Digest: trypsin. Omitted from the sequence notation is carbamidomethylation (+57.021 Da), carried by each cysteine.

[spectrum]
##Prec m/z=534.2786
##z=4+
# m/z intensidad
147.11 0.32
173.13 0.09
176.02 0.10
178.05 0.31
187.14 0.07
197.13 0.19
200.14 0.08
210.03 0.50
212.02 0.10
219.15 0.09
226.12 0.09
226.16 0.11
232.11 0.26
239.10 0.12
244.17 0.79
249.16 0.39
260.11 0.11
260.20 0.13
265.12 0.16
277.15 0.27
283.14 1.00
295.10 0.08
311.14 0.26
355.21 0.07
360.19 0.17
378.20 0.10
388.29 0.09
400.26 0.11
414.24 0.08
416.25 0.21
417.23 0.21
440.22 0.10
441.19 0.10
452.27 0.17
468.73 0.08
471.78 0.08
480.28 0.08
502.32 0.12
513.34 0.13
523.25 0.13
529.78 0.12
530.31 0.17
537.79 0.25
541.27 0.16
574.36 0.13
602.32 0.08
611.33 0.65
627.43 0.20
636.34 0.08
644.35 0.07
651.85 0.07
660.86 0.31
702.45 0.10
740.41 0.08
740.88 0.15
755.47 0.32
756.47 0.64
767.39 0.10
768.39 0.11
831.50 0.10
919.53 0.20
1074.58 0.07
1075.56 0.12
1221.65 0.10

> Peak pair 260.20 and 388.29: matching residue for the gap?
They sit 128.09 apart, and that matches lysine (K) (residue mass 128.09).

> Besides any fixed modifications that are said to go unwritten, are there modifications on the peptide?
No, nothing to report.

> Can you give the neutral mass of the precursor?
2133.085 Da = 4 × (m/z − 1.00728).

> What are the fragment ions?
  147.11 y1 +K
  260.20 y2 +L
  388.29 y3 +K
  574.36 y5 +AD
  702.45 y6 +K
  831.50 y7 +E
  416.25 y7++
  480.28 y8++ +Q
  1074.58 y9 +D
  537.79 y9++
  1221.65 y10 +F
  611.33 y10++
  660.86 y11++ +V
  740.88 y12++ +C
  277.15 b2 +YL
  440.22 b3 +Y
  541.27 b4 +T
  602.32 y10-H2O++
  651.85 y11-H2O++
  523.25 b4-H2O
  636.34 b5-H2O
  249.16 a2
  360.19 internal-LYT-H2O
  378.20 internal-LYT

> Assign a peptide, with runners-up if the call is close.
YLYTLCVFDQEKADKLK (confidence 99%)